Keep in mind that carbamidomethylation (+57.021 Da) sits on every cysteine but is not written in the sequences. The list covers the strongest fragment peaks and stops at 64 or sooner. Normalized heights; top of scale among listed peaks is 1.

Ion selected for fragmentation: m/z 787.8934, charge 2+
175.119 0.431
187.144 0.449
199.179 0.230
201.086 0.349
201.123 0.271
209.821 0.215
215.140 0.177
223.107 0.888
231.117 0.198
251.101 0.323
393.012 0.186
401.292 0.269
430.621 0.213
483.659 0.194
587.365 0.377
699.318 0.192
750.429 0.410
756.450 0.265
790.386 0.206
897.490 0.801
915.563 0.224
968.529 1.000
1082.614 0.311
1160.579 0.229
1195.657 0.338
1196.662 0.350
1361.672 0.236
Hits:
1. SYENLAFYWILR, 90%
PTMs: none
Molecular formula: C77H107N17O19
Precursor error: -13.1 ppm
Matched intensity: 56%
Cleavages seen: 8 of 11
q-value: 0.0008
From protein: Carboxypeptidase (Scpep1, G3H1D5)
Protein positions: 417-428
Neutral mass: 1573.772 Da
Order taken from the database: S1-Y2, N4-L5
Annotated peaks: 175.12 -> y1+; 401.29 -> y3+; 587.37 -> y4+; 750.43 -> y5+; 897.49 -> y6+; 968.53 -> y7+; 1195.66 -> y9+; 251.10 -> b2+; 223.11 -> a2+; 1196.66 -> y9+ isotope

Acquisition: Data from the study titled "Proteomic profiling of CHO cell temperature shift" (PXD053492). Sample organism: Cricetulus griseus. The sample: strain: CHO-K1 (monoclonal antibody producing); material: cells; medium: SFM-II; treatment: temperature shift to 31 °C. Enzyme: trypsin. Spectra were acquired by HCD fragmentation; the instrument was Orbitrap Eclipse.